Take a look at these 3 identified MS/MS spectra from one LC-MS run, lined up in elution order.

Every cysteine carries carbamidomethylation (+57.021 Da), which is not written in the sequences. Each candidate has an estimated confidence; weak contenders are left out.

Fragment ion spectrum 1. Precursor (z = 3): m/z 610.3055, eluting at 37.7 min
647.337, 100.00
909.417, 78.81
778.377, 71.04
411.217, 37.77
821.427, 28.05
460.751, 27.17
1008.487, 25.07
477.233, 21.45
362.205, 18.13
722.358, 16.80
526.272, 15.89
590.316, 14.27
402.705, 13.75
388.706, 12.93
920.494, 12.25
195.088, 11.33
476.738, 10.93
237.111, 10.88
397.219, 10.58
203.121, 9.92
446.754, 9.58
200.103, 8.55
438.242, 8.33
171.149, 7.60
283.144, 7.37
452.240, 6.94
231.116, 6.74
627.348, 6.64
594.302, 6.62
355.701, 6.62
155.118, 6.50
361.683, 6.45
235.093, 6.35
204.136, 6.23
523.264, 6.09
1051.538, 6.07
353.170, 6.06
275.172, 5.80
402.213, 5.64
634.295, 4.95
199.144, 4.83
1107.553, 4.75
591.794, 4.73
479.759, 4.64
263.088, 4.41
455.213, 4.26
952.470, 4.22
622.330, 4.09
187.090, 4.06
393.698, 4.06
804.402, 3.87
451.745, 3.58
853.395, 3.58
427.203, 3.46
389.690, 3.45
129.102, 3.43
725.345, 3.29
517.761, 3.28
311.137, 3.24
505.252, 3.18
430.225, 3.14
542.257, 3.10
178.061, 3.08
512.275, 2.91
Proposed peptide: GHKAEAQVVMMGLDSAGK
Conf.: 99%
Could also be: none found
Mods: none
Formula: C76H129N23O25S2
Explained intensity: 82%
Order not shown by the fragments: G1-H2, K3-E5, G17-K18
Fragment assignments: 129.102 (y1-H2O), 171.149 (internal-VV-CO), 195.088 (b2), 199.144 (internal-VV), 200.103 (internal-AQ), 203.121 (internal-VM-CO), 204.136 (y2), 231.116 (internal-VM), 235.093 (internal-MM-CO), 263.088 (internal-MM), 275.172 (y3), 353.170 (b7-NH3 2+), 361.683 (b7 2+), 362.205 (y4), 389.690 (y8 2+), 402.213 (b8-H2O 2+), 402.705 (b8-NH3 2+), 411.217 (b8 2+), 451.745 (b9-H2O 2+), 452.240 (b9-NH3 2+), 455.213 (y9 2+), 460.751 (b9 2+), 477.233 (y5), 505.252 (b5-H2O), 517.761 (b10-NH3 2+), 523.264 (b5), 526.272 (b10 2+), 590.316 (y6), 591.794 (b11 2+), 594.302 (b6), 647.337 (y7), 722.358 (b7), 778.377 (y8), 804.402 (b8-NH3), 821.427 (b8), 909.417 (y9), 920.494 (b9), 1008.487 (y10), 1051.538 (b10), 1107.553 (y11)

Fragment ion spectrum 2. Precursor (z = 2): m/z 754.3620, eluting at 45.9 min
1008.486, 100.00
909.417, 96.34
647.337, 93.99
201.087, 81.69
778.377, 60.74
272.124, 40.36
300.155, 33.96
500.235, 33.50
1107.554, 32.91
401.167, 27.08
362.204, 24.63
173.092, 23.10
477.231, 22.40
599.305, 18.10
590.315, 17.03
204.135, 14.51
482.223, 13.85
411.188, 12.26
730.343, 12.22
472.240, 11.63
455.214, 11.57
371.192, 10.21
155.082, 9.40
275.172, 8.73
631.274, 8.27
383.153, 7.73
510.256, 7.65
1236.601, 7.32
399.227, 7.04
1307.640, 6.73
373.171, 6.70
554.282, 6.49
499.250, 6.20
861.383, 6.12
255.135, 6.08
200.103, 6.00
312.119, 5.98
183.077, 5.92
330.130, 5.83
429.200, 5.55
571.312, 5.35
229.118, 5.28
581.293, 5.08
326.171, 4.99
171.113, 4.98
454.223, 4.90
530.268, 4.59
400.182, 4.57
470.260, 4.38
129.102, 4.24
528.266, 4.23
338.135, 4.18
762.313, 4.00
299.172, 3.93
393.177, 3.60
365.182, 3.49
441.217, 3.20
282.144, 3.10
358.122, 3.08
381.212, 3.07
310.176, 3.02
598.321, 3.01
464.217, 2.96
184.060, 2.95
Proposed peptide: AEAQ[+0.9840]VVMMGLDSAGK
Conf.: 99%
Could also be: none found
Mods: deamidation on Q4
Formula: C62H106N16O23S2
Explained intensity: 86%
Order not shown by the fragments: A1-E2, G14-K15
Fragment assignments: 129.102 (y1-H2O), 171.113 (internal-GL), 173.092 (a2), 183.077 (b2-H2O), 201.087 (b2), 204.135 (y2), 229.118 (internal-Q[+0.9840]V), 272.124 (b3), 275.172 (y3), 300.155 (internal-AQ[+0.9840]V), 312.119 (internal-EAQ[+0.9840]-H2O), 330.130 (internal-EAQ[+0.9840]), 362.204 (y4), 373.171 (a4), 383.153 (b4-H2O), 399.227 (internal-AQ[+0.9840]VV), 401.167 (b4), 429.200 (internal-EAQ[+0.9840]V), 455.214 (y9 2+), 472.240 (a5), 477.231 (y5), 482.223 (b5-H2O), 500.235 (b5), 554.282 (y11 2+), 571.312 (a6), 581.293 (b6-H2O), 590.315 (y6), 599.305 (b6), 647.337 (y7), 730.343 (b7), 778.377 (y8), 861.383 (b8), 909.417 (y9), 1008.486 (y10), 1107.554 (y11), 1236.601 (y12), 1307.640 (y13)

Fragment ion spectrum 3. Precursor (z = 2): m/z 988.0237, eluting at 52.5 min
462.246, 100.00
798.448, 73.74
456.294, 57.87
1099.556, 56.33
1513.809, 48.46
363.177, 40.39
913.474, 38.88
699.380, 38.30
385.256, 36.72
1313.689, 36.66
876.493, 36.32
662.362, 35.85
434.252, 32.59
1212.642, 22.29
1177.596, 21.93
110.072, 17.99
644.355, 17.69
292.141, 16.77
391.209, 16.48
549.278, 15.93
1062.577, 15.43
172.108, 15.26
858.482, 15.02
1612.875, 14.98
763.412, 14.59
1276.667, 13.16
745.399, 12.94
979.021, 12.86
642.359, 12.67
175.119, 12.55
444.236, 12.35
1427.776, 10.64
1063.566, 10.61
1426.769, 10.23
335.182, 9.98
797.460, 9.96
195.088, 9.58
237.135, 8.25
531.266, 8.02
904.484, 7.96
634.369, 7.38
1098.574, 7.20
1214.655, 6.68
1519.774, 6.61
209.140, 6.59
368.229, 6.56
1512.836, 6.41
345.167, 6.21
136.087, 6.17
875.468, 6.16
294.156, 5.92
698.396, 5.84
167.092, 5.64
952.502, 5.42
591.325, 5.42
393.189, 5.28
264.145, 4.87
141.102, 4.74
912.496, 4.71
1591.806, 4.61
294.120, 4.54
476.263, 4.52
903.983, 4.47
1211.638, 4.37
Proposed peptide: APGHVSLTLWDVGGQ[+0.9840]APLR
Conf.: 99%
Could also be: none found
Mods: deamidation on Q15
Formula: C89H139N25O26
Explained intensity: 91%
Order not shown by the fragments: G14-Q15, P17-L18
Fragment assignments: 110.072 (immonium H), 141.102 (a2), 167.092 (internal-GH-CO), 175.119 (y1), 195.088 (internal-GH), 209.140 (internal-HV-CO), 237.135 (internal-HV), 292.141 (internal-PGH), 294.156 (internal-GHV), 335.182 (a4), 345.167 (b4-H2O), 363.177 (b4), 368.229 (y3-NH3), 385.256 (y3), 391.209 (internal-PGHV), 434.252 (a5), 444.236 (b5-H2O), 456.294 (y4), 462.246 (b5), 531.266 (b6-H2O), 549.278 (b6), 591.325 (internal-PGHVSL), 634.369 (a7), 642.359 (y6), 644.355 (b7-H2O), 662.362 (b7), 699.380 (y7), 745.399 (b8-H2O), 763.412 (b8), 798.448 (y8), 858.482 (b9-H2O), 875.468 (y16 2+), 876.493 (b9), 903.983 (y17 2+), 904.484 (y17 2+ isotope), 913.474 (y9), 952.502 (y18 2+), 979.021 (prec-H2O 2+), 1062.577 (b10), 1099.556 (y10), 1177.596 (b11), 1212.642 (y11), 1276.667 (b12), 1313.689 (y12), 1426.769 (y13), 1427.776 (y13 isotope), 1513.809 (y14), 1612.875 (y15)

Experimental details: The sample is from Homo sapiens. The proteins underwent trypsin digestion. Fragmented by HCD.